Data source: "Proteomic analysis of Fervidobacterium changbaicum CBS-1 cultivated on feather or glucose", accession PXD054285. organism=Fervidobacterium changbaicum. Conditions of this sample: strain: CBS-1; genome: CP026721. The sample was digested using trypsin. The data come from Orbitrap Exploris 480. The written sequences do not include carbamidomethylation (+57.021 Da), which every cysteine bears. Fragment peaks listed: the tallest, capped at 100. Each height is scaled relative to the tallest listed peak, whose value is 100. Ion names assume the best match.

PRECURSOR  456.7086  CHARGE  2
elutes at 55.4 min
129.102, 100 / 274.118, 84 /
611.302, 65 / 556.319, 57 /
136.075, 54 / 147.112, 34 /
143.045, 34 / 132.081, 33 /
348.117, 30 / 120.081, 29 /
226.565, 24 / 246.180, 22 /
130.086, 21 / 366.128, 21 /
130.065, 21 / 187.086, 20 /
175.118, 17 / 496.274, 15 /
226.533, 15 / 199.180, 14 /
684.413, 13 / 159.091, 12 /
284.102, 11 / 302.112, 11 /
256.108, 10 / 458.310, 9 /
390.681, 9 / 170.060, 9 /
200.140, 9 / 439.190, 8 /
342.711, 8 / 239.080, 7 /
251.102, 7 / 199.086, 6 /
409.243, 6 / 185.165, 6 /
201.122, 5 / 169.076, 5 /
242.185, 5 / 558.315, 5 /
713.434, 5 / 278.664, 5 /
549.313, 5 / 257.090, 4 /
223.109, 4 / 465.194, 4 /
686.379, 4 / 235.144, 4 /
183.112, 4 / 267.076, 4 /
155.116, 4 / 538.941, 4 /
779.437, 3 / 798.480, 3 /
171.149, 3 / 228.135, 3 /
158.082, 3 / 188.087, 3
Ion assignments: y1 +K (147.112), y2 +V (246.180), y3 +Y (409.243), y4 +S (496.274), y5 +D (611.302), b2 +DW (302.112), y1-H2O (129.102), y1-NH3 (130.086), y6-NH3^2 (390.681), b2-H2O (284.102), a2 (274.118), int. DSY-H2O (348.117), int. DSY (366.128), int. DSYV (465.194), immonium Y (136.075), immonium W (159.091)
Matches:
#1 DWDSYVK [99%]
Chemical formula: C42H57N9O14
Mass error: +0.2 ppm
Intensity explained: 53%
Bonds covered: 5 of 6
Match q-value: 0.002
Species: Fervidobacterium changbaicum
Measured neutral mass: 911.403 Da
Peptide ends: one end was not made by the enzyme
Order taken from the database: D1-W2